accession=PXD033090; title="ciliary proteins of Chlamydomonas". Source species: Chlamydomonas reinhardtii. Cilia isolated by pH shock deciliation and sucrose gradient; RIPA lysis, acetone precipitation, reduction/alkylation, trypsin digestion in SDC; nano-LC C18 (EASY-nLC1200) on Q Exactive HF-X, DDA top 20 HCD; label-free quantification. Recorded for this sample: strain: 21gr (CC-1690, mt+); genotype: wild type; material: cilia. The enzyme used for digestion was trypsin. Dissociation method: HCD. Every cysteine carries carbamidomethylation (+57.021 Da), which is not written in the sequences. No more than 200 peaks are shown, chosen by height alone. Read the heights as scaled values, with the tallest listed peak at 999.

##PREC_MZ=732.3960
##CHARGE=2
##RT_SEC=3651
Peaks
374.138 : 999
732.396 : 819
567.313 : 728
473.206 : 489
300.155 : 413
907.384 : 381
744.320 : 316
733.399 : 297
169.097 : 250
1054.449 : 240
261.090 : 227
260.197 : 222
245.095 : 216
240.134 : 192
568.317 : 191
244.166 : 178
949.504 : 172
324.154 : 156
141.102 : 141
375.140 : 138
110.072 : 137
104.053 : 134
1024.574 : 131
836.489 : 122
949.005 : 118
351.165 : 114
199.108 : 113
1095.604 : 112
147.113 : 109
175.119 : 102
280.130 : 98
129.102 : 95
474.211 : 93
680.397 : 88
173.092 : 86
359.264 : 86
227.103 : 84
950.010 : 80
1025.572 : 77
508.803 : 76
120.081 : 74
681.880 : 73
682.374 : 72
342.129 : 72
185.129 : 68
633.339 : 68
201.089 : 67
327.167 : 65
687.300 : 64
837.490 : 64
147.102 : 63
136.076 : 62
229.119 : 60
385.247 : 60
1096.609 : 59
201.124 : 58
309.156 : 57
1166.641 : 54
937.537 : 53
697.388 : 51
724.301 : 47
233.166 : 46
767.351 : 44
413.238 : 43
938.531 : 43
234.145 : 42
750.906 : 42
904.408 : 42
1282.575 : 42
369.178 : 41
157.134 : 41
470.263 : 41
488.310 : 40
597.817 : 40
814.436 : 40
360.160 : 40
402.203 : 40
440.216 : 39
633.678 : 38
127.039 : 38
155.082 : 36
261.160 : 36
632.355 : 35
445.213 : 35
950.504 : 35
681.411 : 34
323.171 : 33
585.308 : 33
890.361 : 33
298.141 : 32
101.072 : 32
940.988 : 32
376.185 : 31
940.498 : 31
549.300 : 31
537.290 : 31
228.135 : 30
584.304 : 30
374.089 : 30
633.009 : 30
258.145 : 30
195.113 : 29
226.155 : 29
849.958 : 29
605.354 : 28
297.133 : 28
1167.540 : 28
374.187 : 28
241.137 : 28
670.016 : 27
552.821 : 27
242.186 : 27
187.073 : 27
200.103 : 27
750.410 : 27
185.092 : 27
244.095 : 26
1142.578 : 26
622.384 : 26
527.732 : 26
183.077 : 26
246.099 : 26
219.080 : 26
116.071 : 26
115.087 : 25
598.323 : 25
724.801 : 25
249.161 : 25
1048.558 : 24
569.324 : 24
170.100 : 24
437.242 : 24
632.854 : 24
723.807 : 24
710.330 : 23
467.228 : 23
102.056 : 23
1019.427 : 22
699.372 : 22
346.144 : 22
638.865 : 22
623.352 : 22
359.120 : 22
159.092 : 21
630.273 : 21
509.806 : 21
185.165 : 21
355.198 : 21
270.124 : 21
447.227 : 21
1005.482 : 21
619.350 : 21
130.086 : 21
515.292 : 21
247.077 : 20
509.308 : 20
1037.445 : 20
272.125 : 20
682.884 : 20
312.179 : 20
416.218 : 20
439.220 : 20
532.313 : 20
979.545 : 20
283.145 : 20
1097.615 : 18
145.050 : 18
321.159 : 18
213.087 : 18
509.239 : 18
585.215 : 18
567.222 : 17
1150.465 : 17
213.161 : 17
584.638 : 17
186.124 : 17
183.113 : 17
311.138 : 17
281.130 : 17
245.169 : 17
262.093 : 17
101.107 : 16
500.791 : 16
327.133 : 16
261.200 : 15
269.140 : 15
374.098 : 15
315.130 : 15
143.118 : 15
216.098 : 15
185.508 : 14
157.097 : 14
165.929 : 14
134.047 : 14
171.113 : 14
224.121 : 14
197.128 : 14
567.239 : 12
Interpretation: EAPAASTGVLPPEPK
P(correct): 0.99
Modified residues: none | Molecular formula: C65H106N16O22 | Calculated mass: 1462.7668 Da | Precursor error: +7.3 ppm | Cleavages seen: 11 of 14 | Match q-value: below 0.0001 | Protein match: 5'-nucleotidase (CHLRE_03g180600v5, A0A2K3DXR8) | Residues: 8-22 | Protein's organism: Chlamydomonas reinhardtii | Neutral mass: 1462.777 Da
Peak annotations: 147.11 y1; 244.17 y2; 470.26 y4; 567.31 y5; 680.40 y6; 836.49 y8; 937.54 y9; 1024.57 y10; 1095.60 y11; 1166.64 y12; 632.36 y13++; 201.09 b2; 298.14 b3; 369.18 b4; 440.22 b5; 129.10 y1-H2O; 130.09 y1-NH3; 226.16 y2-H2O; 355.20 y3-H2O; 549.30 y5-H2O; 623.35 y13-H2O++; 183.08 b2-H2O; 280.13 b3-H2O; 351.17 b4-H2O; 509.24 b6-H2O; 102.06 a1; 173.09 a2; 732.40 precursor++; 240.13 int(APA); 258.15 int(TGV); 324.15 int(PPE); 327.17 int(PAAS); 437.24 int(LPPE); 101.11 immonium K; 241.14 int(APA) isotope; 245.17 y2 isotope; 568.32 y5 isotope; 569.32 y5 2nd isotope; 632.85 y13++ isotope; 837.49 y8 isotope; 1025.57 y10 isotope; 1096.61 y11 isotope; 1097.62 y11 2nd isotope